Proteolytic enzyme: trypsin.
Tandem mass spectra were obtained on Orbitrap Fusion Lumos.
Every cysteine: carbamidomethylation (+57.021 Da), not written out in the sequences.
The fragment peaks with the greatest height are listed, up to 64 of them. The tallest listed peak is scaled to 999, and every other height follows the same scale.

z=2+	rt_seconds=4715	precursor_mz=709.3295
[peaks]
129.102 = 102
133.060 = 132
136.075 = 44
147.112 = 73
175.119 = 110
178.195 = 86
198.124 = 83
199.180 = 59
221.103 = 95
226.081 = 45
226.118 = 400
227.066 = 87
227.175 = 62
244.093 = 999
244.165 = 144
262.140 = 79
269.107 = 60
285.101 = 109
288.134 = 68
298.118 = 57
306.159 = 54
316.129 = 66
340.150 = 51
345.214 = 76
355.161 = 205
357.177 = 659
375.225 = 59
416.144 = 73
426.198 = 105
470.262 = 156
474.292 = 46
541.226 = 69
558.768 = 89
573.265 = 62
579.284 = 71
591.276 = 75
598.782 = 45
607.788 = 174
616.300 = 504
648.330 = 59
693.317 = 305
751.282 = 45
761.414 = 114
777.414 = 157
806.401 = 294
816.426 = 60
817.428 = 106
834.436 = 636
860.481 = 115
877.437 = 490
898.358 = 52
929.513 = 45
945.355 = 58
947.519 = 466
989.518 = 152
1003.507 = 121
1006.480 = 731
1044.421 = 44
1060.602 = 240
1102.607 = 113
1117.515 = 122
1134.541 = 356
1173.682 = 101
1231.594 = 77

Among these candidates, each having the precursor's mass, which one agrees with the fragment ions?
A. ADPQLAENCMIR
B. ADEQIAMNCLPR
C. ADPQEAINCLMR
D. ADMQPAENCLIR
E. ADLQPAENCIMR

Candidate C. Matches (b and y ions) = 7 for A, 3 for B, 10 for C, 3 for D and 6 for E.

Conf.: 99%
Fragment assignments:
mz,ion
175.119,y1
306.159,y2
355.161,int. PQE
426.198,int. PQEA
541.226,b5
558.768,y9-18^2+
607.788,y10-17^2+
616.300,y10^2+
693.317,y5
806.401,y6
877.437,y7
1006.480,y8
1117.515,y9-17
1134.541,y9
1231.594,y10
Apparently also in the isolation window: DQLLLGPTYATPK/2 at m/z 708.89, with y1 147.112, b2 244.093, y2 244.165, y3 345.214, b3 357.177, b4 470.262, y7 777.414, y8 834.436, y9 947.519, y10 1060.602, y11 1173.682